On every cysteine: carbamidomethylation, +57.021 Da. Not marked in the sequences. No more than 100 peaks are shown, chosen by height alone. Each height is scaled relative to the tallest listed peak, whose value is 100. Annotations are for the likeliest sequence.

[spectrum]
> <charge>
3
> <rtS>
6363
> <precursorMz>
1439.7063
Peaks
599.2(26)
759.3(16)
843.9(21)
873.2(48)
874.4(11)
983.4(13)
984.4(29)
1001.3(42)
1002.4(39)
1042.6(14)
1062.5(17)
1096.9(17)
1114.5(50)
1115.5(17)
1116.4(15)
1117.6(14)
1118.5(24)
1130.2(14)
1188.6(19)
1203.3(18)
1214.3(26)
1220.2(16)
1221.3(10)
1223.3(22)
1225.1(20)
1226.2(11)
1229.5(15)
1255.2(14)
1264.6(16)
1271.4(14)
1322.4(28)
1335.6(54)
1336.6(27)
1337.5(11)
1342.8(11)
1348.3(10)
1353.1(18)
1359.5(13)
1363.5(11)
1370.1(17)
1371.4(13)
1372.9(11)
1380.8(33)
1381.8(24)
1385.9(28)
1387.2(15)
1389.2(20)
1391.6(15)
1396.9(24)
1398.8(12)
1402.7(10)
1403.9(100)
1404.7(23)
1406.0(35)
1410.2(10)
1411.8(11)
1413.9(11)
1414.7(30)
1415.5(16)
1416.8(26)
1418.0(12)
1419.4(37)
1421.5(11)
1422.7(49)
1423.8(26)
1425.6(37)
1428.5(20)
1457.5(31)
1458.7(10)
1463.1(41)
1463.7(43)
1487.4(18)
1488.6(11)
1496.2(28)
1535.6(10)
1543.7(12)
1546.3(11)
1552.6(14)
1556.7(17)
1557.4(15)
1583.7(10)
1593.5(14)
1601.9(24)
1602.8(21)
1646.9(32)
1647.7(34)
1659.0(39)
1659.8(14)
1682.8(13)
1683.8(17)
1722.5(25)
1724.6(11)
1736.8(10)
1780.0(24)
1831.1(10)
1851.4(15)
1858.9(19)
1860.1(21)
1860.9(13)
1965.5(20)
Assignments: 599.2 [y5]; 759.3 [y6]; 873.2 [y7]; 1001.3 [y8]; 1114.5 [y9]; 1457.5 [y12]; 1556.7 [y13]; 1229.5 [y21(2+)]; 1335.6 [y23(2+)]; 1646.9 [b14]; 1223.3 [b21(2+)]; 1380.8 [b24(2+)]; 1601.9 [b28(2+)]; 1722.5 [b30(2+)]; 983.4 [y8-H2O]; 874.4 [y7 isotope]; 1115.5 [y9 isotope]
Peptide candidates:
* FLGPEIFFHPEFANPDFTQPISEVVDEVIQNCPIDVR selected as M+1 [0.45]
* FLGPEIFFHPEFAN[+0.9840]PDFTQPISEVVDEVIQNCPIDVR [0.40]
The extra dalton could be deamidation or an isotope peak.
Observed mass: 4316.097 Da (M+1 peak)

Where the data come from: Peptides were generated by digestion with trypsin. Method used for fragmentation: CID. Expect fragment mass errors of up to 0.5 m/z.